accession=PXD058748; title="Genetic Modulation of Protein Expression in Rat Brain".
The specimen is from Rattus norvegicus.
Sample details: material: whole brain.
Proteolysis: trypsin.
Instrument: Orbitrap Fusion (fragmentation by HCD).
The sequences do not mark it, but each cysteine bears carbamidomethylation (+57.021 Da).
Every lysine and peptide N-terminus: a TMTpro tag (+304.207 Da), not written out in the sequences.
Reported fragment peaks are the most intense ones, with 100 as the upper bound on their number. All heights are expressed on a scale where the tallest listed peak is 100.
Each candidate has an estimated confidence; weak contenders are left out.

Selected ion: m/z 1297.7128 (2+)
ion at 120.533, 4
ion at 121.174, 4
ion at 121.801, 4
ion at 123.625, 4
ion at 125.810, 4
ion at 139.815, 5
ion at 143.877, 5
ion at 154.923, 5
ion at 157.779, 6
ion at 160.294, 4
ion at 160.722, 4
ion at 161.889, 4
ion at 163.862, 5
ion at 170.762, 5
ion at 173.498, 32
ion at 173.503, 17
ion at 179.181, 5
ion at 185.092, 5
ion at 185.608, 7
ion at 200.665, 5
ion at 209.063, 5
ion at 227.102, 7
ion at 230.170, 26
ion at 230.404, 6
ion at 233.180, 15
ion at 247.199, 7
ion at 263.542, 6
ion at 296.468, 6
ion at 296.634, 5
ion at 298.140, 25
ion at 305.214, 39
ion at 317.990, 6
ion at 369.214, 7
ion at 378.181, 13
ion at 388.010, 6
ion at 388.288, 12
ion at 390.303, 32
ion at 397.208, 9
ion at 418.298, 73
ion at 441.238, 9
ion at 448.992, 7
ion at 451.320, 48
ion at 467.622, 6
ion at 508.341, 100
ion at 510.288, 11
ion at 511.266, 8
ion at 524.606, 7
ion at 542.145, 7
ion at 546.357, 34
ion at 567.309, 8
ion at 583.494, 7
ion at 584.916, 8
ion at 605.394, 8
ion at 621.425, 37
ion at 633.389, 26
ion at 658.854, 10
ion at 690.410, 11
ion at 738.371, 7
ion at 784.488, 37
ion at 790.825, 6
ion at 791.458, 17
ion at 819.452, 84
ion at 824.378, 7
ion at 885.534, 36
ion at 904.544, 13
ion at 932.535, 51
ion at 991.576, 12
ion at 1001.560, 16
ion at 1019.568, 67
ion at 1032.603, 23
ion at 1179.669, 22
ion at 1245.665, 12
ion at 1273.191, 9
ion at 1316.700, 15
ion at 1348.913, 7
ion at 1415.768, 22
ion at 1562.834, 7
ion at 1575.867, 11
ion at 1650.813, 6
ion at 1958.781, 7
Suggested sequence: LQSGELSPEAVFFTYLGK [probable, 90%]
Modified residues: only the fixed ones | Elemental formula: C109[13C]14H190N22[15N]4O34 | Monoisotopic mass: 2593.4289 Da | Share of listed intensity explained: 70% | Backbone bonds with an ion: 16 of 17 | Species: Rattus norvegicus | Precursor neutral mass: 2593.411 Da | Residues the ladder does not order: P8-E9
Annotation:
- int SP, 185.092
- int PE, 227.102
- int PEA, 298.140
- cleaved tag, 305.214
- a1, 390.303
- int PEAV, 397.208
- b1, 418.298
- y1, 451.320
- y2, 508.341
- b2, 546.357
- a3, 605.394
- y3, 621.425
- b3, 633.389
- b4, 690.410
- y4, 784.488
- a5, 791.458
- b5, 819.452
- y5, 885.534
- a6, 904.544
- b6, 932.535
- a7, 991.576
- b7-H2O, 1001.560
- b7, 1019.568
- y6, 1032.603
- y7, 1179.669
- b9, 1245.665
- b10, 1316.700
- b11, 1415.768
- b12, 1562.834
- y11, 1575.867